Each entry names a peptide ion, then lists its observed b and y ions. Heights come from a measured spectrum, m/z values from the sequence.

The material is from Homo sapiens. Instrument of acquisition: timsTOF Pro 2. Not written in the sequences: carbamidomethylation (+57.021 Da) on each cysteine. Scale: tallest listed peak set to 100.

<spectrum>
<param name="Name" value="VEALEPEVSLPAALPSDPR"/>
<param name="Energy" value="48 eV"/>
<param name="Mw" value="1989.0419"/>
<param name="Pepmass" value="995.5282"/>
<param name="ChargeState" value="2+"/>
<data>
<peak m_z="272.172" ab="30" ann="y2+"/>
<peak m_z="300.155" ab="100" ann="b3+"/>
<peak m_z="413.239" ab="91" ann="b4+"/>
<peak m_z="542.282" ab="93" ann="b5+"/>
<peak m_z="571.283" ab="84" ann="y5+"/>
<peak m_z="684.367" ab="79" ann="y6+"/>
<peak m_z="755.405" ab="53" ann="y7+"/>
<peak m_z="826.442" ab="79" ann="y8+"/>
<peak m_z="867.446" ab="72" ann="b8+"/>
<peak m_z="923.495" ab="59" ann="y9+"/>
<peak m_z="1123.611" ab="66" ann="y11+"/>
<peak m_z="1448.774" ab="84" ann="y14+"/>
</data>
</spectrum>

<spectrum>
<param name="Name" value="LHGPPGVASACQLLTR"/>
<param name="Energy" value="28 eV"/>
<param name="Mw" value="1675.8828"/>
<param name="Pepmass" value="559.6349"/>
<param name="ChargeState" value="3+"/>
<data>
<peak m_z="308.172" ab="24" ann="b3+"/>
<peak m_z="329.687" ab="30" ann="b7++"/>
<peak m_z="389.251" ab="69" ann="y3+"/>
<peak m_z="395.716" ab="34" ann="y6++"/>
<peak m_z="502.335" ab="26" ann="y4+"/>
<peak m_z="559.299" ab="37" ann="b6+"/>
<peak m_z="630.393" ab="36" ann="y5+"/>
<peak m_z="658.367" ab="100" ann="b7+"/>
<peak m_z="729.404" ab="47" ann="b8+"/>
<peak m_z="790.424" ab="30" ann="y6+"/>
<peak m_z="816.436" ab="20" ann="b9+"/>
<peak m_z="861.461" ab="28" ann="y7+"/>
<peak m_z="887.473" ab="28" ann="b10+"/>
<peak m_z="948.493" ab="9" ann="y8+"/>
<peak m_z="1019.530" ab="28" ann="y9+"/>
</data>
</spectrum>

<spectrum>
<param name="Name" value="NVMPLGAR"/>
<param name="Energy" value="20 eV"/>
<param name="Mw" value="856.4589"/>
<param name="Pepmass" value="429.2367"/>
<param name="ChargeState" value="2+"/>
<data>
<peak m_z="246.156" ab="19" ann="y2+"/>
<peak m_z="345.159" ab="18" ann="b3+"/>
<peak m_z="513.314" ab="100" ann="y5+"/>
<peak m_z="612.317" ab="26" ann="b6+"/>
<peak m_z="644.355" ab="22" ann="y6+"/>
<peak m_z="683.354" ab="21" ann="b7+"/>
<peak m_z="743.423" ab="23" ann="y7+"/>
</data>
</spectrum>

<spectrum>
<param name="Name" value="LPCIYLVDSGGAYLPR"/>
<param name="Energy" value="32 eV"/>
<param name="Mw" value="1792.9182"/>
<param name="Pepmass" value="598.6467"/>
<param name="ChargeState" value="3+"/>
<data>
<peak m_z="272.172" ab="52" ann="y2+"/>
<peak m_z="371.175" ab="78" ann="b3+"/>
<peak m_z="385.256" ab="43" ann="y3+"/>
<peak m_z="484.259" ab="49" ann="b4+"/>
<peak m_z="548.319" ab="41" ann="y4+"/>
<peak m_z="619.356" ab="97" ann="y5+"/>
<peak m_z="647.322" ab="23" ann="b5+"/>
<peak m_z="676.378" ab="48" ann="y6+"/>
<peak m_z="733.399" ab="30" ann="y7+"/>
<peak m_z="760.406" ab="100" ann="b6+"/>
<peak m_z="820.431" ab="64" ann="y8+"/>
<peak m_z="859.475" ab="21" ann="b7+"/>
<peak m_z="935.458" ab="23" ann="y9+"/>
<peak m_z="974.502" ab="33" ann="b8+"/>
<peak m_z="1034.526" ab="46" ann="y10+"/>
<peak m_z="1246.614" ab="19" ann="b12+"/>
</data>
</spectrum>

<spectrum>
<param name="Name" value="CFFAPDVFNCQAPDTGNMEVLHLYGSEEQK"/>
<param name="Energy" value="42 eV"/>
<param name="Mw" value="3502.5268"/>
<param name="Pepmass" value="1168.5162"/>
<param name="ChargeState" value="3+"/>
<data>
<peak m_z="455.175" ab="75" ann="b3+"/>
<peak m_z="526.212" ab="89" ann="b4+"/>
<peak m_z="677.310" ab="56" ann="y6+"/>
<peak m_z="837.360" ab="52" ann="b7+"/>
<peak m_z="1023.975" ab="84" ann="y18++"/>
<peak m_z="1059.494" ab="100" ann="y19++"/>
<peak m_z="1383.629" ab="49" ann="y24++"/>
<peak m_z="1489.668" ab="62" ann="y26++"/>
</data>
</spectrum>

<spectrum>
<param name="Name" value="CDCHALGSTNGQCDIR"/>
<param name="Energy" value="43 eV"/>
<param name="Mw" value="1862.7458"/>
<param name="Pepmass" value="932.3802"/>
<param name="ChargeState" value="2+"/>
<data>
<peak m_z="573.154" ab="94" ann="b4+"/>
<peak m_z="814.297" ab="98" ann="b7+"/>
<peak m_z="901.329" ab="100" ann="b8+"/>
<peak m_z="1050.463" ab="71" ann="y9+"/>
<peak m_z="1107.485" ab="82" ann="y10+"/>
<peak m_z="1220.569" ab="47" ann="y11+"/>
</data>
</spectrum>

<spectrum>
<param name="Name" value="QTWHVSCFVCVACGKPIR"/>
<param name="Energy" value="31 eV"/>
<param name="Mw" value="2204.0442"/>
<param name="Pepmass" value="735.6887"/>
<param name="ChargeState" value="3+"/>
<data>
<peak m_z="385.256" ab="64" ann="y3+"/>
<peak m_z="401.224" ab="88" ann="y7++"/>
<peak m_z="416.193" ab="76" ann="b3+"/>
<peak m_z="530.773" ab="67" ann="y9++"/>
<peak m_z="553.252" ab="51" ann="b4+"/>
<peak m_z="570.372" ab="28" ann="y5+"/>
<peak m_z="573.263" ab="75" ann="b9++"/>
<peak m_z="580.307" ab="73" ann="y10++"/>
<peak m_z="652.320" ab="36" ann="b5+"/>
<peak m_z="653.279" ab="11" ann="b10++"/>
<peak m_z="653.842" ab="98" ann="y11++"/>
<peak m_z="730.403" ab="49" ann="y6+"/>
<peak m_z="733.857" ab="69" ann="y12++"/>
<peak m_z="738.332" ab="100" ann="b12++"/>
<peak m_z="777.373" ab="58" ann="y13++"/>
<peak m_z="801.440" ab="76" ann="y7+"/>
<peak m_z="826.907" ab="82" ann="y14++"/>
<peak m_z="895.437" ab="77" ann="y15++"/>
<peak m_z="900.508" ab="36" ann="y8+"/>
<peak m_z="988.476" ab="36" ann="y16++"/>
<peak m_z="1046.451" ab="48" ann="b8+"/>
<peak m_z="1060.539" ab="57" ann="y9+"/>
<peak m_z="1145.520" ab="87" ann="b9+"/>
<peak m_z="1305.550" ab="35" ann="b10+"/>
</data>
</spectrum>

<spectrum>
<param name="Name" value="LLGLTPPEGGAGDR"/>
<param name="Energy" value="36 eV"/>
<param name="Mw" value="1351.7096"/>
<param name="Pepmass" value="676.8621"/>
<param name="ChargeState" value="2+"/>
<data>
<peak m_z="227.175" ab="100" ann="b2+"/>
<peak m_z="284.197" ab="62" ann="b3+"/>
<peak m_z="347.167" ab="66" ann="y3+"/>
<peak m_z="397.281" ab="56" ann="b4+"/>
<peak m_z="532.247" ab="73" ann="y6+"/>
<peak m_z="595.381" ab="35" ann="b6+"/>
<peak m_z="758.343" ab="36" ann="y8+"/>
<peak m_z="855.396" ab="80" ann="y9+"/>
<peak m_z="956.443" ab="67" ann="y10+"/>
<peak m_z="1069.527" ab="68" ann="y11+"/>
<peak m_z="1126.549" ab="65" ann="y12+"/>
</data>
</spectrum>

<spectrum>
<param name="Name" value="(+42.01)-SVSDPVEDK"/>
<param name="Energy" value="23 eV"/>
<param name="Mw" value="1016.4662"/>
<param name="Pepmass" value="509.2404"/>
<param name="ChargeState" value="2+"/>
<data>
<peak m_z="229.118" ab="36" ann="b2+"/>
<peak m_z="262.140" ab="12" ann="y2+"/>
<peak m_z="316.150" ab="17" ann="b3+"/>
<peak m_z="528.230" ab="19" ann="b5+"/>
<peak m_z="702.330" ab="17" ann="y6+"/>
<peak m_z="756.341" ab="18" ann="b7+"/>
<peak m_z="789.362" ab="100" ann="y7+"/>
<peak m_z="871.368" ab="11" ann="b8+"/>
</data>
</spectrum>

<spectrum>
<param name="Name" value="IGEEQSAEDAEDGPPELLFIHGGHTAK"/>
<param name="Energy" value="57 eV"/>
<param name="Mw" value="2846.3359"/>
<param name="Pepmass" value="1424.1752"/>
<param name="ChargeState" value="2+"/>
<data>
<peak m_z="570.299" ab="82" ann="y6+"/>
<peak m_z="715.326" ab="48" ann="b7+"/>
<peak m_z="820.442" ab="100" ann="y8+"/>
<peak m_z="844.368" ab="53" ann="b8+"/>
<peak m_z="959.395" ab="96" ann="b9+"/>
<peak m_z="967.511" ab="96" ann="y9+"/>
<peak m_z="1331.523" ab="69" ann="b13+"/>
</data>
</spectrum>

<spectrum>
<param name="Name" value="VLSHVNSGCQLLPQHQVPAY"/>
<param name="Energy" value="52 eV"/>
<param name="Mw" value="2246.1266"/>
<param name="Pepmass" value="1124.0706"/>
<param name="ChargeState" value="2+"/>
<data>
<peak m_z="350.171" ab="72" ann="y3+"/>
<peak m_z="437.251" ab="100" ann="b4+"/>
<peak m_z="536.319" ab="68" ann="b5+"/>
<peak m_z="650.362" ab="68" ann="b6+"/>
<peak m_z="714.357" ab="86" ann="y6+"/>
<peak m_z="939.468" ab="65" ann="y8+"/>
<peak m_z="1195.589" ab="40" ann="b11+"/>
<peak m_z="1308.673" ab="54" ann="b12+"/>
</data>
</spectrum>

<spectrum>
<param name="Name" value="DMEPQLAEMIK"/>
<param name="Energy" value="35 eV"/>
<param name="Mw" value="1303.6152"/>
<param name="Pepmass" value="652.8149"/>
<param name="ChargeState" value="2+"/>
<data>
<peak m_z="391.237" ab="59" ann="y3+"/>
<peak m_z="591.317" ab="43" ann="y5+"/>
<peak m_z="704.401" ab="100" ann="y6+"/>
<peak m_z="832.460" ab="70" ann="y7+"/>
<peak m_z="914.392" ab="57" ann="b8+"/>
<peak m_z="929.512" ab="87" ann="y8+"/>
</data>
</spectrum>

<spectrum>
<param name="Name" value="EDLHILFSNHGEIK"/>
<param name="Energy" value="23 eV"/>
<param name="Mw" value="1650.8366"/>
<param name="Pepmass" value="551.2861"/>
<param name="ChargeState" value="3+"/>
<data>
<peak m_z="260.197" ab="76" ann="y2+"/>
<peak m_z="349.185" ab="97" ann="y6++"/>
<peak m_z="392.701" ab="38" ann="y7++"/>
<peak m_z="446.261" ab="80" ann="y4+"/>
<peak m_z="466.235" ab="75" ann="y8++"/>
<peak m_z="522.777" ab="73" ann="y9++"/>
<peak m_z="579.319" ab="82" ann="y10++"/>
<peak m_z="583.320" ab="36" ann="y5+"/>
<peak m_z="632.309" ab="100" ann="b11++"/>
<peak m_z="647.849" ab="74" ann="y11++"/>
<peak m_z="696.831" ab="89" ann="b12++"/>
<peak m_z="697.363" ab="76" ann="y6+"/>
<peak m_z="704.391" ab="91" ann="y12++"/>
<peak m_z="721.388" ab="40" ann="b6+"/>
<peak m_z="753.373" ab="88" ann="b13++"/>
<peak m_z="784.395" ab="45" ann="y7+"/>
<peak m_z="868.456" ab="50" ann="b7+"/>
<peak m_z="1044.547" ab="51" ann="y9+"/>
<peak m_z="1069.531" ab="44" ann="b9+"/>
</data>
</spectrum>